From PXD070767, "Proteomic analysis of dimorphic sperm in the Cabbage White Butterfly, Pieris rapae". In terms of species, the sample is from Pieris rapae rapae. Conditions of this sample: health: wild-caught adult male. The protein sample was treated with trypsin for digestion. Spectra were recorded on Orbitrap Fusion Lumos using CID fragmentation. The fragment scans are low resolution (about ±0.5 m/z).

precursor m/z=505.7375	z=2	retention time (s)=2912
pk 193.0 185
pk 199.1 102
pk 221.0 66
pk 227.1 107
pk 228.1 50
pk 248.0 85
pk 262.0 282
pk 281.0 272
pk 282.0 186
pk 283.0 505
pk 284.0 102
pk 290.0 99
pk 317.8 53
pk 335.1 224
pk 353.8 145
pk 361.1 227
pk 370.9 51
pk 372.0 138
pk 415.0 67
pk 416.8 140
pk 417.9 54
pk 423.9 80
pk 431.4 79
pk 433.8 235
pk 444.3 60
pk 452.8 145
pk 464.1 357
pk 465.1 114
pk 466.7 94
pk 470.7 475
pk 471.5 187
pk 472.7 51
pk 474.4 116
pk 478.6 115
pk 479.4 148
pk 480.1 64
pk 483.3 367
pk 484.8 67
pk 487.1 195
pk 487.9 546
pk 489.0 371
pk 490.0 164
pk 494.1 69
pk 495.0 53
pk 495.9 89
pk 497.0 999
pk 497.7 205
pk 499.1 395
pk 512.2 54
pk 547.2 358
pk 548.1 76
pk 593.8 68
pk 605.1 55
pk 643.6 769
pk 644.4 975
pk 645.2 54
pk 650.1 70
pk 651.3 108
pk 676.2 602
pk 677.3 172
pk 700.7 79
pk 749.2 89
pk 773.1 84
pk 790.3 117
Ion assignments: 193.0 (a1), 221.0 (b1), 262.0 (y2), 335.1 (b2), 361.1 (y3), 464.1 (b3), 465.1 (b3 isotope), 497.0 (parent-H2O²⁺), 547.2 (y4), 548.1 (y4 isotope), 650.1 (b4), 676.2 (y5), 677.3 (y5 isotope), 749.2 (b5), 790.3 (y6)
First choice: [Carbamidomethyl]-YNEWVSR [85%]
Chemical formula: C45H63N13O14 | Monoisotopic mass: 1009.4617 Da | Error: -1.3 ppm | Matched intensity: 31% | Backbone bonds with an ion: 5 of 6 | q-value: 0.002 | Neutral mass: 1009.460 Da